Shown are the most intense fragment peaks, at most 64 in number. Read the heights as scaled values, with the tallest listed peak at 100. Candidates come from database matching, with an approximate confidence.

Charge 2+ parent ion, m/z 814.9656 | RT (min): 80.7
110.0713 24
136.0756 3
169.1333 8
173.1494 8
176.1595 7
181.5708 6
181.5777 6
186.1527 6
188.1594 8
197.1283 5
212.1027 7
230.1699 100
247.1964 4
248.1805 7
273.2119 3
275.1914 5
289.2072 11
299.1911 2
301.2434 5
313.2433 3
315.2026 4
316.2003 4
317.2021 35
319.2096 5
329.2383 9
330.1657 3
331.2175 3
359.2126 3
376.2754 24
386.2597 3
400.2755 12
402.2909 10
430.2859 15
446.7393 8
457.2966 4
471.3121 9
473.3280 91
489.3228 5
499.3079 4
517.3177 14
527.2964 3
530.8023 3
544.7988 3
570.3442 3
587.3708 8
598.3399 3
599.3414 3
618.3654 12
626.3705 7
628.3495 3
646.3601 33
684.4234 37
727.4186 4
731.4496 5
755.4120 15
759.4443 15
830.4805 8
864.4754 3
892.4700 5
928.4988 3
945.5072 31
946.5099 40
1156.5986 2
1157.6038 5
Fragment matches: internal PN (212.1027), whole tag (230.1699), a1 (289.2072), b1 (317.2021), internal LSE (330.1657), y1 (376.2754), a2 (402.2909), b2 (430.2859), y2 (473.3280), a3 (489.3228), b3-H2O (499.3079), b3 (517.3177), y3-NH3 (570.3442), y3 (587.3708), a4 (618.3654), b4-H2O (628.3495), b4 (646.3601), y4 (684.4234), a5 (731.4496), b5 (759.4443), b6 (830.4805), b7 (945.5072), b9 (1156.5986)
Likeliest peptide: [TMT6plex]-SLSELADPNPK[TMT6plex] (99%)
Theoretical neutral mass: 1627.9187 Da; Precursor mass error: -1.2 ppm; Matched intensity: 64%; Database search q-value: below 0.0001; Protein: PH and SEC7 domain-containing protein 1 (Psd, Q5DTT2); Location: 720-730; Protein's organism: Mus musculus; Stretches of unproven order: none

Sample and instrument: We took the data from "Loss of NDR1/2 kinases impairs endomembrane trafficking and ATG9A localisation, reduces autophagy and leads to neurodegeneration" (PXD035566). The sample originates from Mus musculus. Hippocampus lysis, trypsin digestion, TMT 10-plex labelling, pooling, C18 cleanup, sequential TiO2/Fe-NTA phosphoenrichment (flow-through for total proteome), high-pH reversed-phase fractionation; DDA on Orbitrap Eclipse with HCD MS2 or SPS MS3. Sample conditions: strain: C57BL/6J background; material: hippocampus; time: postnatal day 20; extract: total proteome (phospho-enrichment flow-through), high-pH reversed-phase fraction; tmt mix: 5 control and 5 Ndr1/2 double knockout hippocampi; fraction: high-pH fraction 4. Digested with trypsin. Note that the data were acquired on Orbitrap Eclipse with HCD fragmentation.